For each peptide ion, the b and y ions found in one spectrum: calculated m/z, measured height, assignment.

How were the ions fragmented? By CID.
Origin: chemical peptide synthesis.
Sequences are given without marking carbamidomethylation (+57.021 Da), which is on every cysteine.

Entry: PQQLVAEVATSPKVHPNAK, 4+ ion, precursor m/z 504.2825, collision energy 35
147.113 8 y(1)
166.600 1 y(3)^2
189.440 12 y(5)^3
215.126 52 y(4)^2
218.150 8 y(2)
222.462 2 y(6)^3
226.119 56 b(2)
265.161 12 y(7)^3
283.656 72 y(5)^2
297.512 9 y(8)^3
326.522 22 y(9)^3
332.193 15 y(3)
333.190 12 y(6)^2
354.177 78 b(3)
360.205 27 y(10)^3
383.884 186 y(11)^3
397.238 30 y(7)^2
416.907 251 y(12)^3
429.246 348 y(4)
445.764 126 y(8)^2
459.921 90 y(13)^3
467.261 279 b(4)
483.600 315 y(14)^3
489.280 240 y(9)^2
516.623 30 y(15)^3
529.295 77 b(15)^3
539.804 695 y(10)^2
554.318 62 y(16)^3
566.305 508 y(5)
566.330 508 b(5)
575.322 999 y(11)^2
597.004 52 y(17)^3
623.339 38 b(18)^3
624.857 590 y(12)^2
637.367 195 b(6)
639.690 144 y(18)^3
665.373 25 y(6)
675.375 20 b(13)^2
689.378 304 y(13)^2
724.896 462 y(14)^2
724.909 462 b(14)^2
766.409 451 b(7)
774.431 35 y(15)^2
793.438 25 b(15)^2
793.468 25 y(7)
830.973 18 y(16)^2
841.965 6 b(16)^2
865.478 64 b(8)
890.521 7 y(8)
934.505 6 b(18)^2
936.515 6 b(9)
1037.563 2 b(10)

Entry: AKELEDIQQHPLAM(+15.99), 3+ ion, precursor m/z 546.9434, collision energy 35
166.053 37 y(1)
200.139 8 b(2)
237.090 36 y(2)
292.647 1 y(5)^2
329.182 6 b(3)
343.671 8 b(6)^2
350.174 2 y(3)
356.676 11 y(6)^2
400.213 27 b(7)^2
420.705 63 y(7)^2
442.266 22 b(4)
447.227 48 y(4)
464.243 65 b(8)^2
477.247 32 y(8)^2
528.272 31 b(9)^2
534.761 50 y(9)^2
571.309 25 b(5)
584.286 45 y(5)
596.801 79 b(10)^2
599.282 23 y(10)^2
645.328 6 b(11)^2
655.824 9 y(11)^2
686.336 70 b(6)
701.870 230 b(12)^2
712.345 85 y(6)
720.345 24 y(12)^2
737.388 999 b(13)^2
784.393 1 y(13)^2
799.420 61 b(7)
840.403 41 y(7)
927.478 11 b(8)
1055.537 2 b(9)
1068.514 1 y(9)
1192.596 1 b(10)

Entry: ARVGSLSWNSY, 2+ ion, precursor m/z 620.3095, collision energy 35
182.081 53 y(1)
228.146 53 b(2)
236.137 1 b(5)^2
269.113 207 y(2)
327.214 31 b(3)
336.195 2 b(7)^2
383.156 108 y(3)
384.235 51 b(4)
429.235 22 b(8)^2
471.267 81 b(5)
486.257 77 b(9)^2
529.773 999 b(10)^2
569.235 119 y(4)
584.352 452 b(6)
656.267 155 y(5)
671.383 336 b(7)
769.352 36 y(6)
856.384 28 y(7)
857.463 452 b(8)
913.405 27 y(8)
971.506 435 b(9)
1012.473 94 y(9)
1058.538 179 b(10)
1168.575 1 y(10)